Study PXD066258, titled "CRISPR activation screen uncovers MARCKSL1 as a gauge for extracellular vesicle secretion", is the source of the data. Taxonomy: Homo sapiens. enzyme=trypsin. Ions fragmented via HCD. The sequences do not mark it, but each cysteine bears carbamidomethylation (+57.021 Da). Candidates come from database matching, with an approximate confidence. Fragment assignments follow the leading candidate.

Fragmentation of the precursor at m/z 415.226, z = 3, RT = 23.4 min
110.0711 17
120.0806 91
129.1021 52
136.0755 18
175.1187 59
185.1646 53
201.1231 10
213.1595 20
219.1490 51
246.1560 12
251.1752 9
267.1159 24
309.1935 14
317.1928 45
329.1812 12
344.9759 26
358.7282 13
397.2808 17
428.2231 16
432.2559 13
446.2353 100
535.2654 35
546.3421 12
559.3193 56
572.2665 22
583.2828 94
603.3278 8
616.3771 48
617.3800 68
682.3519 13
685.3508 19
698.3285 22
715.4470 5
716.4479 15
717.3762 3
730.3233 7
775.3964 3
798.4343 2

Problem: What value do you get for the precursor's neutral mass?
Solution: Multiplying (m/z − 1.00728) by 3 gives a neutral mass of 1242.656 Da.

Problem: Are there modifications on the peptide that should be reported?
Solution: The answer is no.

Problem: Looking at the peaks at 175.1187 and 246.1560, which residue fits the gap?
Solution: They sit 71.0373 apart, and that matches alanine (A) (residue mass 71.0371).

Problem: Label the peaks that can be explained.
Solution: 175.12 y1; 246.16 y2; 317.19 y3; 446.24 y4; 559.32 y5; 572.27 b5; 685.35 b6; 798.43 b7; 428.22 y4-H2O

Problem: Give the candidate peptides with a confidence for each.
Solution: GKEQELLEAAR
Chance of being right: 0.99
Could also be: none close

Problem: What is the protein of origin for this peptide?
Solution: Ankyrin repeat and SAM domain-containing protein 1A (ANKS1A, Q92625), residues 2 to 12.

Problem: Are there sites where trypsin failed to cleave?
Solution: Yes; the enzyme missed 1, after K2.